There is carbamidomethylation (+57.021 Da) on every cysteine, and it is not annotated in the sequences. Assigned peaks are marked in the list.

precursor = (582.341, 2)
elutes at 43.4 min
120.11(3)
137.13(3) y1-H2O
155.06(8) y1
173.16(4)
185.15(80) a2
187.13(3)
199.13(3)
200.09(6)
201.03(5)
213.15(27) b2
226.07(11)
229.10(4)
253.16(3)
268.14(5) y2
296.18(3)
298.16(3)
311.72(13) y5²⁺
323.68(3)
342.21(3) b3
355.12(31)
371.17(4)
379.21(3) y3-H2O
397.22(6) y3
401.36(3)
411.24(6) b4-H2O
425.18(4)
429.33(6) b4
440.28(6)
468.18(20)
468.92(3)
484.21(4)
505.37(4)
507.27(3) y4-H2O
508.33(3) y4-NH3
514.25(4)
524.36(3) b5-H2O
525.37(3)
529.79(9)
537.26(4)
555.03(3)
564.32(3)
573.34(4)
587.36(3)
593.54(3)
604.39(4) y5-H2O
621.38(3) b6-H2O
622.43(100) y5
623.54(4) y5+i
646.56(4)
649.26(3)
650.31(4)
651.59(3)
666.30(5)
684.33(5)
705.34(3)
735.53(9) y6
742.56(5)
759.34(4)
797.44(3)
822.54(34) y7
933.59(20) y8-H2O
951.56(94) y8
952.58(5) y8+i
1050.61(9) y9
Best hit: LVESLPQEIK(+8.01)
Match confidence: 99%
Alternatives: none
Molecular formula: C46[13C]6H90N10[15N]2O17; Protein match: Large ribosomal subunit protein bL12m (MRPL12, P52815); Location: 164-173; Species: Homo sapiens

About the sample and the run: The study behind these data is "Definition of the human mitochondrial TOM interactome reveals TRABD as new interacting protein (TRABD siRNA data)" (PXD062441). The sample was taken from Homo sapiens. Conditions of this sample: strain: HEK293 Flp-In T-REx; material: whole cell lysate; medium: SILAC DMEM high glucose with 10% dialyzed FBS; time: 72 h after siRNA transfection; silac mix: TRABD siRNA versus non-targeting siRNA. Enzyme: trypsin. Fragmentation was carried out by HCD, with Orbitrap Ascend as the instrument. MS2 resolution: low (0.5 m/z tolerance).